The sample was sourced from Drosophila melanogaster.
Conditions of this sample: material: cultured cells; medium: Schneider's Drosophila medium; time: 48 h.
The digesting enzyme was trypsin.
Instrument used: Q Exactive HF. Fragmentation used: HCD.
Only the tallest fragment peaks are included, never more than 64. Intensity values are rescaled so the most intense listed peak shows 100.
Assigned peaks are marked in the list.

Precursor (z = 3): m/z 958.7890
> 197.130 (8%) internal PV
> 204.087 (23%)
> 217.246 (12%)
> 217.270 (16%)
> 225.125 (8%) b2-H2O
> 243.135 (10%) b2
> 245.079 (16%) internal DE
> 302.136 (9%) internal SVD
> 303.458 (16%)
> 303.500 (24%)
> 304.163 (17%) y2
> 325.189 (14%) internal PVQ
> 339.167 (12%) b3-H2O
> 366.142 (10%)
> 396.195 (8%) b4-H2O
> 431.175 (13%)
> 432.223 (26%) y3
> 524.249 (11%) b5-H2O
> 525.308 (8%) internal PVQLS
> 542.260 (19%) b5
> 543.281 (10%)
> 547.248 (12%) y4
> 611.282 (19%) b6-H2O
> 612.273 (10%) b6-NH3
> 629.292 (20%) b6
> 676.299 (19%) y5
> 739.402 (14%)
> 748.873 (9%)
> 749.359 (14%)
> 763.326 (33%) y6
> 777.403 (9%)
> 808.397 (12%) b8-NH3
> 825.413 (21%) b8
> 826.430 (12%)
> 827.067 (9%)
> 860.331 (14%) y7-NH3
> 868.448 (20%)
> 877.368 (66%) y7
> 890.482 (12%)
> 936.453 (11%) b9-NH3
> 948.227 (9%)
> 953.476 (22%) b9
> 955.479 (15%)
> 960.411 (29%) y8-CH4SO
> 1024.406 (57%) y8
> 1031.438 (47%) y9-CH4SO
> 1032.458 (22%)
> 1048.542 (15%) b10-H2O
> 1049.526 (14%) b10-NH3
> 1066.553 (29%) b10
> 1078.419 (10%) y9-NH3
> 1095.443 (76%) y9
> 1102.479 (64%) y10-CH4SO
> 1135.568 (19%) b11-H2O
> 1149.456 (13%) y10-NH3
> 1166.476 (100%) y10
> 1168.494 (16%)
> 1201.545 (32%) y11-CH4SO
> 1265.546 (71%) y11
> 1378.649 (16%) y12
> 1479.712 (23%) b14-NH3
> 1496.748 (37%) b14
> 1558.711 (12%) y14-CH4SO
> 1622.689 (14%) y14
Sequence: ELNGQSPVQLSVDEIVAAM[Oxidation]NSEDQER [very high, 99%]
Modified residues: oxidation on M19
Error: +3.6 ppm
Backbone bonds with an ion: 18 of 25
Precursor neutral mass: 2873.345 Da